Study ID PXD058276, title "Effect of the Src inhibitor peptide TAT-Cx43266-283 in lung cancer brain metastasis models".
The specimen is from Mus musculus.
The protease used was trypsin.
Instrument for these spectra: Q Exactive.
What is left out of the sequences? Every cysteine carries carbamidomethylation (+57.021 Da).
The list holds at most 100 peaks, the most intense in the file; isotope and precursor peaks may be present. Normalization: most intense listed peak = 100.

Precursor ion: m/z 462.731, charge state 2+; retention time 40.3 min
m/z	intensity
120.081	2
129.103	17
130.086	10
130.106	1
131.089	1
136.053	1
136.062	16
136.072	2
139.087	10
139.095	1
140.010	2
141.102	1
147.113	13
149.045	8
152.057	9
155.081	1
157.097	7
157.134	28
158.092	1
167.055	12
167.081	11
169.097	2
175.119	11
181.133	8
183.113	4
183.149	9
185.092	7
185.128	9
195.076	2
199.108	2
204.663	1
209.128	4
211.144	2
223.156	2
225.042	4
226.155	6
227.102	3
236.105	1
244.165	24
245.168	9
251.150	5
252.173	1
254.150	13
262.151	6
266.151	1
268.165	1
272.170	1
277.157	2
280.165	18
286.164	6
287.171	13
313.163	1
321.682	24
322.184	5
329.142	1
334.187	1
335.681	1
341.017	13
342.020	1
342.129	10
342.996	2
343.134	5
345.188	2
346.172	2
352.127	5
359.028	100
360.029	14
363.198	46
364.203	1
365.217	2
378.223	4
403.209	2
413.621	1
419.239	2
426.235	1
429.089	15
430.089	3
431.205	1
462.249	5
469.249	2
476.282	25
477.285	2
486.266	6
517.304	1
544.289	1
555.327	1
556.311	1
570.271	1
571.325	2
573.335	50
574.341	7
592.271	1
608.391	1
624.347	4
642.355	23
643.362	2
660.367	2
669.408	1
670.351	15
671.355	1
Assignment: ALS[Phospho]PITSR, 0.99
Calculated monoisotopic mass: 923.4477 Da; Matched intensity: 38%; Bond coverage: 6 of 7; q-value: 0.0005; Protein's organism: Mus musculus
Labelled peaks:
- 157.134: a2
- 158.092: y1-NH3
- 175.119: y1
- 185.128: b2
- 254.150: b3-H3PO4
- 262.151: y2
- 287.171: y5^2+
- 321.682: y6-H3PO4^2+
- 322.184: y6-H3PO4^2+ isotope
- 345.188: y3-H2O
- 346.172: y3-NH3
- 352.127: b3
- 363.198: y3
- 364.203: y3 isotope
- 378.223: y7-H3PO4^2+
- 476.282: y4
- 477.285: y4 isotope
- 555.327: y5-H2O
- 556.311: y5-NH3
- 573.335: y5
- 574.341: y5 isotope
- 642.355: y6-H3PO4
- 643.362: y6-H3PO4 isotope